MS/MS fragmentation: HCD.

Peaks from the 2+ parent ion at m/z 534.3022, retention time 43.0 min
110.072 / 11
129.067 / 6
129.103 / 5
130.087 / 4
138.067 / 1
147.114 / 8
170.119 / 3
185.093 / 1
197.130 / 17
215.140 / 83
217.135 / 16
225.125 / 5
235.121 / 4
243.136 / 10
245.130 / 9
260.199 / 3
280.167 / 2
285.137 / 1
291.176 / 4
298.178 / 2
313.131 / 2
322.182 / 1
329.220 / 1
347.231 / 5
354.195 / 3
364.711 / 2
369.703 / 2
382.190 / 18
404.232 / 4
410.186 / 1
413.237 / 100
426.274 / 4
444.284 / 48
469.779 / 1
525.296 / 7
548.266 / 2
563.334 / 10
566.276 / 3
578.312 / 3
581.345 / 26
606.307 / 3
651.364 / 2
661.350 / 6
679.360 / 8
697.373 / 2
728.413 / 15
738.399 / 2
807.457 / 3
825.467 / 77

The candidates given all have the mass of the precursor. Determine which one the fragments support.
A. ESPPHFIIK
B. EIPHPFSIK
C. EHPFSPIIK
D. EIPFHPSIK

Choose D, EIPFHPSIK. Matched b and y fragment ions: 3 for A, 9 for B, 3 for C and 12 for D.

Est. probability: 99%
Ion assignments: 110.072 (Imm-H), 129.103 (y(1)-H2O), 130.087 (y(1)-NH3), 147.114 (y(1)), 185.093 (internal-PS), 215.140 (a(2)), 217.135 (internal-PF-CO), 225.125 (b(2)-H2O), 235.121 (internal-HP), 243.136 (b(2)), 245.130 (internal-PF), 260.199 (y(2)), 280.167 (internal-PSI-H2O), 285.137 (internal-FH), 291.176 (y(5)^2+), 298.178 (internal-PSI), 322.182 (b(3)-H2O), 329.220 (y(3)-H2O), 347.231 (y(3)), 364.711 (y(6)^2+), 382.190 (internal-PFH), 404.232 (y(7)-H2O^2+), 413.237 (y(7)^2+), 426.274 (y(4)-H2O), 444.284 (y(4)), 469.779 (y(8)^2+), 525.296 (p-H2O^2+), 563.334 (y(5)-H2O), 566.276 (internal-PFHPS), 581.345 (y(5)), 606.307 (b(5)-H2O), 679.360 (internal-PFHPSI), 728.413 (y(6)), 807.457 (y(7)-H2O), 825.467 (y(7))